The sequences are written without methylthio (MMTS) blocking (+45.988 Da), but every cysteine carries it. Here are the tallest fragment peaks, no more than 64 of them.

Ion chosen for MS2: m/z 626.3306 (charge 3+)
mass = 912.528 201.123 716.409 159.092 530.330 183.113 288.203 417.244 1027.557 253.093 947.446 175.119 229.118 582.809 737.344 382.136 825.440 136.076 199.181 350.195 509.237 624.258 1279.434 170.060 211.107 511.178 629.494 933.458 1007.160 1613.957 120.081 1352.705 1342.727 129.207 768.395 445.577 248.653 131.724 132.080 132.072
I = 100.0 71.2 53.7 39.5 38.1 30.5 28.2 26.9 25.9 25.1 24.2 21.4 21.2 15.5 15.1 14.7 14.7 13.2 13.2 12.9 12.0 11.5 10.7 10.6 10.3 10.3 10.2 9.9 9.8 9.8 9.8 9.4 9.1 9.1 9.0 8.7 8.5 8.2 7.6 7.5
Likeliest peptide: EVLLEEHDPVWLELR (99%)
Modified residues: none | Precursor mass error: -1.6 ppm | Backbone bonds with an ion: 10 of 14 | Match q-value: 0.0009
Explained peaks: W immonium 159.09; y1 175.12; a2 201.12; b2-18 211.11; b2 229.12; int. HD 253.09; y2 288.20; y5-17(2+) 350.20; int. EHD 382.14; y3 417.24; int. LEEH 509.24; int. EEHD 511.18; y4 530.33; y9(2+) 582.81; y5 716.41; y12(2+) 768.40; y7 912.53; b8-18 947.45; y8 1027.56

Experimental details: Organism: Marchantia polymorpha. Digestion protease: trypsin. The measurements used Orbitrap Exploris 480 as the mass spectrometer and HCD for fragmentation.